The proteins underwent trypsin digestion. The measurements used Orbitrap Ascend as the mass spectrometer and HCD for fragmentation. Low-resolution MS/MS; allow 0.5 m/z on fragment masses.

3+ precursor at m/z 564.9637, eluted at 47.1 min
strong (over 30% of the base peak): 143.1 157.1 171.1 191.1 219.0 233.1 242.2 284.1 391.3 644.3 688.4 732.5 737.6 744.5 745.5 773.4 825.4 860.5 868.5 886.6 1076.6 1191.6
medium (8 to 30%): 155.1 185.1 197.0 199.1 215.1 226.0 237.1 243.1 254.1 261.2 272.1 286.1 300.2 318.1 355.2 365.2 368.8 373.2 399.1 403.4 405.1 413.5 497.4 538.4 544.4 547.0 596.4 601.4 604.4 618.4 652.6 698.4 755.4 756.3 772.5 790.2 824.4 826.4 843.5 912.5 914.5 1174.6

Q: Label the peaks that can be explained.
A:
y1 +K[Label:13C(6)15N(2)]: 155.1
y2 +V: 254.1
y3 +H: 391.3
y5 +NI: 618.4
y6 +N: 732.5
y7 +Q: 860.5
y9 +SE: 1076.6
y10 +D: 1191.6
y10++: 596.4
y12++ +AL: 688.4
y14++ +AV: 773.4
b2 +FA: 219.0
b3 +V: 318.1
b10++: 538.4
y2-NH3: 237.1
y3-H2O: 373.2
y5-NH3: 601.4
y10-NH3: 1174.6
b3-H2O: 300.2
a2: 191.1

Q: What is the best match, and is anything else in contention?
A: FAVALDSEQNNIHVK[Label:13C(6)15N(2)] 0.99

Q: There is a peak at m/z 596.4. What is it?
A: Peak m/z 596.4 -> y10++: the last 10 residues (DSEQNNIHVK), charge 2+.

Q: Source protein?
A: Transcription elongation factor SPT5 (SUPT5H, O00267), residues 583 to 597.

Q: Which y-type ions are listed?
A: y1, y2, y3, y5, y6, y7, y9, y10, y12 and y14.

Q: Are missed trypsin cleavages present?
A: None.